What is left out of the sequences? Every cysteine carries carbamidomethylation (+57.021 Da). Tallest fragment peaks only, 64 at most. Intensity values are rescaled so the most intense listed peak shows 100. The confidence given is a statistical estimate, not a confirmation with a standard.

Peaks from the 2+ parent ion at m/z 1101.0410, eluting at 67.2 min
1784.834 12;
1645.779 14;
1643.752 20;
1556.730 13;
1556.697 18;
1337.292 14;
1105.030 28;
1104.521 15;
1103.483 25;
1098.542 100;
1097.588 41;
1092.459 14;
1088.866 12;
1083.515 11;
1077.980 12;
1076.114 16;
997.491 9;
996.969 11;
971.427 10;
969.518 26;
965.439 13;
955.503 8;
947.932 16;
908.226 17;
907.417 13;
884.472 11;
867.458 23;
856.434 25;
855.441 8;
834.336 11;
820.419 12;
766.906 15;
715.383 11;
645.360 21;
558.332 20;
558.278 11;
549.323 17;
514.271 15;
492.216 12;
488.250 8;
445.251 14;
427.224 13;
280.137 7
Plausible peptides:
* PSLFLSPNFDSESYISELR [0.90]
Chemical formula: C100H149N23O33; Calculated monoisotopic mass: 2200.0688 Da; Error: -0.6 ppm; Intensity explained: 18%; Backbone bonds with an ion: 6 of 18; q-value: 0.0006; Precursor neutral mass: 2200.067 Da
Assigned peaks: 445.251 -> b4, 558.332 -> b5, 645.360 -> b6, 867.458 -> y7, 1083.515 -> y9, 1556.730 -> y13, 1643.752 -> y14, 1784.834 -> b16

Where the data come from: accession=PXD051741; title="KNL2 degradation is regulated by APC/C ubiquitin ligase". Sampled organism(s): Arabidopsis thaliana. The sample: extract: IgG bead affinity purification, in-gel tryptic digest. Proteolytic enzyme: trypsin. The instrument was maXis.